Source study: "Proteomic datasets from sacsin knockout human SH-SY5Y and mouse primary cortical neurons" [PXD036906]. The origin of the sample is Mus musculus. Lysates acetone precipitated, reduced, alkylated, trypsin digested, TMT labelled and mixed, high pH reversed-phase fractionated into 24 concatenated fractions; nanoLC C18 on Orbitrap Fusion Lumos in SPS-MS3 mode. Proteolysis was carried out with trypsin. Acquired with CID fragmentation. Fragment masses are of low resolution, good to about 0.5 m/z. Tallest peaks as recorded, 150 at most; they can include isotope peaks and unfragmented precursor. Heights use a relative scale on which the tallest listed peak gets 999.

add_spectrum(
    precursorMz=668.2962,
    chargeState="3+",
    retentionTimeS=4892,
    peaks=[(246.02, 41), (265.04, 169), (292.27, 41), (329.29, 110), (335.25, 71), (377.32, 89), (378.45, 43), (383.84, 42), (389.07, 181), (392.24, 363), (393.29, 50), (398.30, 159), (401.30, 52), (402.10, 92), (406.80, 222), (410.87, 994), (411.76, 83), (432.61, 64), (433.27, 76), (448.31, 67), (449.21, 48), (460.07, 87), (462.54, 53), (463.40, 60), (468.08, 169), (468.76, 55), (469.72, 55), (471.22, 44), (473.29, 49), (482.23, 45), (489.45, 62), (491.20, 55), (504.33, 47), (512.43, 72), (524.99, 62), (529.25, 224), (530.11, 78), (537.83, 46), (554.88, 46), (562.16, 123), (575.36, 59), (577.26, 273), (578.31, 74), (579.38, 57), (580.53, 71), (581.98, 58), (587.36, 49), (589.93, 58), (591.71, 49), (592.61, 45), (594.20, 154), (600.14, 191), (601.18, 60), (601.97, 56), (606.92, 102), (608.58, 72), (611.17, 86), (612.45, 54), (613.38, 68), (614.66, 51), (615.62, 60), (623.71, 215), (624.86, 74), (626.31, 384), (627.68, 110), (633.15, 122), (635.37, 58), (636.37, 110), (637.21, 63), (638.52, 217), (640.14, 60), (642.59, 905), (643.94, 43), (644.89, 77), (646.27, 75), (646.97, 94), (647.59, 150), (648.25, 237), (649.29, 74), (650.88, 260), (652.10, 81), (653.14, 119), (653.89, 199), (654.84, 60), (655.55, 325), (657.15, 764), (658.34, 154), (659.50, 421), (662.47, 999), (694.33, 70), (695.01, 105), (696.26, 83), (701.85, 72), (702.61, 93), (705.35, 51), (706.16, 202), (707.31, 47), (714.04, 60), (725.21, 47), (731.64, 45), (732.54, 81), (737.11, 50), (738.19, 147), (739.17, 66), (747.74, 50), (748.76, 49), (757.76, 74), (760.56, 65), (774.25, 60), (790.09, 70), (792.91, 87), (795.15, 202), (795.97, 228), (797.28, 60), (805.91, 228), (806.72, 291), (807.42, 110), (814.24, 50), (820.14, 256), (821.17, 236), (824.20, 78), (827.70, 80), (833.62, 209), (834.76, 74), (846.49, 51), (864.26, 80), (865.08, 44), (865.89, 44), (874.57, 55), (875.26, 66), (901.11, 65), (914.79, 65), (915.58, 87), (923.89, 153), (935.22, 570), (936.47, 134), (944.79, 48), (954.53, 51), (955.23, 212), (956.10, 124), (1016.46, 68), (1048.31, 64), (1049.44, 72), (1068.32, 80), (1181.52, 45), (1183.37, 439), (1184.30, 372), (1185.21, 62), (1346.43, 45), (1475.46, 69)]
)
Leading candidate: (+229.16)-FAEW(+31.99)C(+57.02)LDYGAHGC(+57.02)R
ID confidence: good, 90%
Runners-up: -
Modified residues: a TMT 6/10/11-plex tag on the N-terminus, dioxidation on W4, carbamidomethylation on C5 and carbamidomethylation on C13 | Molecular formula: C84[13C]4H124N23[15N]O26S2 | Theoretical neutral mass: 2001.8665 Da | Precursor error: +0.2 ppm | Explained intensity: 39% | Backbone bonds with an ion: 9 of 13 | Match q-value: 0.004 | Protein match: LanC-like protein 2 (Lancl2, Q9JJK2) | Location: 396-409 | Protein's organism: Mus musculus | Neutral mass: 2001.867 Da
Annotated peaks: 662.47 is prec-H2O+++ | 410.87 is y7++ | 657.15 is y6 | 935.22 is y8 | 1183.37 is b7 | 1184.30 is b7 isotope | 392.24 is y3 | 806.72 is b11++ | 577.26 is b3 | 820.14 is y7 | 529.25 is y4 | 955.23 is b5 | 795.15 is b4 | 600.14 is y5 | 468.08 is y8++ | 265.04 is y4++ | 658.34 is y6 isotope | 738.19 is b10++ | 956.10 is b5 isotope | 329.29 is y6++ | 702.61 is b9++ | 1068.32 is b6 | 530.11 is y4 isotope | 578.31 is b3 isotope | 1048.31 is y9 | 601.18 is y5 isotope | 393.29 is y3 isotope | 1346.43 is b8